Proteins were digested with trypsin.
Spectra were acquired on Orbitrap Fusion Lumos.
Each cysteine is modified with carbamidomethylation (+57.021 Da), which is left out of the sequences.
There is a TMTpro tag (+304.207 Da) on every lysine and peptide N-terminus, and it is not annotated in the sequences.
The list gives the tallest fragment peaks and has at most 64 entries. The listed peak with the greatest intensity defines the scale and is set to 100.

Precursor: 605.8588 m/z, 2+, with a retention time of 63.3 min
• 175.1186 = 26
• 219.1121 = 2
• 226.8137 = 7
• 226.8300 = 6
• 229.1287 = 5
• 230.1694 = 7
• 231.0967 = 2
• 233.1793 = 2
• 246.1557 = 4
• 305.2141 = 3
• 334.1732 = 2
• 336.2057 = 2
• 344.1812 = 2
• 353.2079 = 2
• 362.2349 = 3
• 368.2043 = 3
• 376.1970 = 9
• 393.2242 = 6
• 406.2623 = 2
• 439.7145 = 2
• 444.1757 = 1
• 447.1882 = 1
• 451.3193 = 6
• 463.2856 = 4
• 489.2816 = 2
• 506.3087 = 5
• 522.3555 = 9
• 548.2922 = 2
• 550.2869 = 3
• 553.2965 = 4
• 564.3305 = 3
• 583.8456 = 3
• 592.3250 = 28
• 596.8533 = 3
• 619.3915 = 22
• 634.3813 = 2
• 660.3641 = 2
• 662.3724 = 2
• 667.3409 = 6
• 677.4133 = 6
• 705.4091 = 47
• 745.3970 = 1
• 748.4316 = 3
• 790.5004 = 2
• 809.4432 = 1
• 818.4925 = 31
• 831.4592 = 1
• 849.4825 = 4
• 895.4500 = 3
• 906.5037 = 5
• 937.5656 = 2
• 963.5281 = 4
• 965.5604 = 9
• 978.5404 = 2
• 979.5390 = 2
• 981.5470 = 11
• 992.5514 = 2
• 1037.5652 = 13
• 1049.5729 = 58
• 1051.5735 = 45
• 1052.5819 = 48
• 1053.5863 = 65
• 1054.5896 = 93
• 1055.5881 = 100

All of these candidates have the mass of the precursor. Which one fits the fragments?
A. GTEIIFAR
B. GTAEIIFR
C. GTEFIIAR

The answer is GTEIIFAR, option A. Matched b and y ions by option: 13 for A, 5 for B and 9 for C.

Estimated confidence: 98%
Peak assignments:
y1+ 175.1186
y2+ 246.1557
y3+ 393.2242
y4+ 506.3087
y5+ 619.3915
y6+ 748.4316
y7+ 849.4825
b1+ 362.2349
b2+ 463.2856
b3+ 592.3250
b4+ 705.4091
b5+ 818.4925
b6+ 965.5604
y2-NH3+ 229.1287
y3-NH3+ 376.1970
y4-NH3+ 489.2816
a3+ 564.3305
a4+ 677.4133
a5+ 790.5004
a6+ 937.5656
parent-H2O++ 596.8533
internal-TEI 344.1812
tag ion 305.2141